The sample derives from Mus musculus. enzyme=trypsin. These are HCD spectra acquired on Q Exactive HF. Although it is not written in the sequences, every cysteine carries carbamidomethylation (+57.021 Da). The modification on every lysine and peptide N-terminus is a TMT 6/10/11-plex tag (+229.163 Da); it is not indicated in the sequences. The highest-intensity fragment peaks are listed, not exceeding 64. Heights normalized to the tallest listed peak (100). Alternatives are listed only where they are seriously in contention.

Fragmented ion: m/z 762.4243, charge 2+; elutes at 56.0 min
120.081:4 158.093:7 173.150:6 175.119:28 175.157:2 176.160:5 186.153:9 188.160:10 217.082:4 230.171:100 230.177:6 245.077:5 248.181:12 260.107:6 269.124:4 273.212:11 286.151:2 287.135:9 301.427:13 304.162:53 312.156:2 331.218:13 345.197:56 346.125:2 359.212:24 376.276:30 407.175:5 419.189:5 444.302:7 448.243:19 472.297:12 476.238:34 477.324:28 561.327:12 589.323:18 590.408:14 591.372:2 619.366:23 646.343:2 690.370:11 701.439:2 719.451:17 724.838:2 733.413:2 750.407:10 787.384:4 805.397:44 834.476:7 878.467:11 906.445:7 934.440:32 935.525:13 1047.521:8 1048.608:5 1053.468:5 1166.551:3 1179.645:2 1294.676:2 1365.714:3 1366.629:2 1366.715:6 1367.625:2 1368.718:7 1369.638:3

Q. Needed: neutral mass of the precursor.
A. Multiplying (m/z − 1.00728) by 2 gives a neutral mass of 1522.834 Da.

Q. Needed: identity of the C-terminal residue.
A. Lysine, written K.

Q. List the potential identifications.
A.
1. DMLTDEITK, probability 99%

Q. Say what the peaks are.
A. [(217.082, "int(TD)"), (230.171, "whole tag"), (245.077, "int(DE)"), (345.197, "b1"), (346.125, "int(TDE)"), (376.276, "y1"), (448.243, "a2"), (476.238, "b2"), (477.324, "y2"), (561.327, "a3"), (589.323, "b3"), (590.408, "y3"), (690.370, "b4"), (701.439, "y4-H2O"), (719.451, "y4"), (787.384, "b5-H2O"), (805.397, "b5"), (834.476, "y5"), (906.445, "a6"), (934.440, "b6"), (935.525, "y6"), (1047.521, "b7"), (1048.608, "y7"), (1179.645, "y8")]
Probably mixed in: EIFMQVEDER, 2+, precursor 762.88. Ions: y1 175.119, y2 304.162, y3 419.189, b2 472.297, b3 619.366, b4 750.407, b5 878.467, y8 1053.468, y9 1166.551